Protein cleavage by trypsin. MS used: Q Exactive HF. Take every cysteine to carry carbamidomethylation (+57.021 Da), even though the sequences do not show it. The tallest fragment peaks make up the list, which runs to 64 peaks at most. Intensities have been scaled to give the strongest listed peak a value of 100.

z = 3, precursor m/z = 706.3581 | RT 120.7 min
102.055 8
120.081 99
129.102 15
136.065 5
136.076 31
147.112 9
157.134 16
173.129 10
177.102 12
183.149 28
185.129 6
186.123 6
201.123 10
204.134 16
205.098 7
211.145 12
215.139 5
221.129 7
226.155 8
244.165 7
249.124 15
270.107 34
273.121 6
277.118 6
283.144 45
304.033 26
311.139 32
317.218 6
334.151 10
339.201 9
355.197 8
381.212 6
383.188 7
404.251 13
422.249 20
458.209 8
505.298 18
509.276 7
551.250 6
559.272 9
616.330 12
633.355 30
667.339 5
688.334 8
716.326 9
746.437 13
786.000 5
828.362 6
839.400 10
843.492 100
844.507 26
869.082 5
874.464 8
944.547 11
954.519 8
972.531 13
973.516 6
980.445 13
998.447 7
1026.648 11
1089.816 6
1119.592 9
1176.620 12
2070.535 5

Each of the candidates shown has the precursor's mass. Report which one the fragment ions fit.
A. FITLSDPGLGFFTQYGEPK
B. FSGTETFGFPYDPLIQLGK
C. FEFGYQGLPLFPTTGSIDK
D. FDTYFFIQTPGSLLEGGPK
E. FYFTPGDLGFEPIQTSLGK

Option E. Ion matches (b and y): 2 for A, 3 for B, 2 for C, 3 for D and 16 for E.

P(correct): 99%
Peaks accounted for: y_8 (843.492), Imm-F (120.081), a_2 (283.144), internal PGD (270.107), b_2 (311.139), Imm-Y (136.076), y_6 (633.355), internal PI-CO (183.149), y_8++ (422.249), y_5 (505.298), y_2 (204.134), internal FT (249.124), y_1-H2O (129.102), y_4 (404.251), b_9-H2O (980.445), y_9 (972.531), y_7 (746.437), internal PI (211.145), y_6-NH3 (616.330), internal GF-CO (177.102), y_11 (1176.620), internal SL (201.123), internal SL-CO (173.129), y_1 (147.112), internal PIQ (339.201), y_10 (1119.592), y_9-H2O (954.519), Imm-E (102.055), b_3 (458.209), internal GF (205.098), b_9 (998.447), internal FT-CO (221.129), internal FE (277.118), y_3 (317.218), b_7 (828.362), y_2-H2O (186.123)